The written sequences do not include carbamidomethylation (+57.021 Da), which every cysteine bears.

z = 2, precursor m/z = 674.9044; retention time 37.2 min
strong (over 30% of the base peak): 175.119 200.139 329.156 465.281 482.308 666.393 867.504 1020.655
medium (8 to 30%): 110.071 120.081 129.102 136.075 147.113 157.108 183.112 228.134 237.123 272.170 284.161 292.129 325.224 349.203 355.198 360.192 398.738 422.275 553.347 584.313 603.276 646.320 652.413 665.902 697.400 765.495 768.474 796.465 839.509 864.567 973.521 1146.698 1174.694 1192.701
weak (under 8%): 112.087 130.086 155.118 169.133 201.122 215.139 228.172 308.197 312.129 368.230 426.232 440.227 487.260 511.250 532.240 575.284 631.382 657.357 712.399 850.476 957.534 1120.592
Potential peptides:
* RGDGVVLVAPPLR (99%)
Calculated mass: 1347.7987 Da
Mass error: -3.3 ppm
Intensity explained: 64%
Bond coverage: 8 of 12
Protein: U6 snRNA-associated Sm-like protein LSm3 (LSM3, P62310)
Residues: 88-100
Protein's organism: Homo sapiens
Measured neutral mass: 1347.794 Da
Ions assigned:
immonium R-NH3	112.087
y1-H2O	157.108
y1	175.119
int(PPL)	308.197
b3-NH3	312.129
b3	329.156
b7^2	349.203
y3-NH3	368.230
b8^2	398.738
y4-NH3	465.281
y4	482.308
y5	553.347
b6	584.313
y6	652.413
prec-H2O^2	665.902
prec-NH3^2	666.393
b7	697.400
y7	765.495
a8	768.474
b8	796.465
a9	839.509
b9-NH3	850.476
y8	864.567
b9	867.504
y10	1020.655
a12	1146.698
b12	1174.694
y12	1192.701

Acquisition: Origin (species): Homo sapiens. Sample details: clinical group: histologically normal; time: adult; material: liver; extract: basic reversed-phase peptide fractionation; method: basic reversed-phase fractionation, LTQ Orbitrap Velos; fraction: 21. The fragmentation method was HCD.